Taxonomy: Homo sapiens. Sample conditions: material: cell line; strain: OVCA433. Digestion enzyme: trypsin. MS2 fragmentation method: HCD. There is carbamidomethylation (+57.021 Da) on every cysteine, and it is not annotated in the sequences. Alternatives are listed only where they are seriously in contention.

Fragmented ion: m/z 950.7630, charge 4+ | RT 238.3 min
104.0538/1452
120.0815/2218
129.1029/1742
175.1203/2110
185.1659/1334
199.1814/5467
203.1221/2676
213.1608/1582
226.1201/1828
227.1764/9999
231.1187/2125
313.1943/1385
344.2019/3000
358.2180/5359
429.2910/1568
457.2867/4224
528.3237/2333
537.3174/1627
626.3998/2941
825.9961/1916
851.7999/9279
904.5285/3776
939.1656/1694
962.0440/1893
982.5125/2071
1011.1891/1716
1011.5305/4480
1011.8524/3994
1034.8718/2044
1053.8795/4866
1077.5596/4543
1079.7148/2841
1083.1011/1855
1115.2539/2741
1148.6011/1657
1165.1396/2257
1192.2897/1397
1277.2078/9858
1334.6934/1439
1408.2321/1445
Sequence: LIMVLAGASEFDPQYNKDATSRPTDNILIPQLIR
Posterior probability: 0.90
PTMs: none
Monoisotopic mass: 3798.9978 Da
Explained intensity: 82%
Bonds covered: 15 of 33
Species: Homo sapiens
Measured neutral mass: 3799.023 Da
Stretches of unproven order: S9-E10, F11-D12, P13-Y15, N16-K17, A19-D25, N26-I29, P30-I33
Peak assignments:
mz,ion
175.1203,y1
626.3998,y5
1079.7148,y9
904.5285,y16 2+
962.0440,y17 2+
1083.1011,y19 2+
1277.2078,y22 2+
851.7999,y22 3+
1408.2321,y24 2+
939.1656,y24 3+
1011.1891,y26 3+
1034.8718,y27 3+
1053.8795,y28 3+
1077.5596,y29 3+
1115.2539,y30 3+
227.1764,b2
358.2180,b3
457.2867,b4
199.1814,a2
429.2910,a4
185.1659,VL-CO internal
203.1221,MV-CO internal
213.1608,VL internal
226.1201,PQ internal
231.1187,MV internal
344.2019,IMV internal
104.0538,Imm-M
120.0815,Imm-F
1011.5305,y26 3+ 13C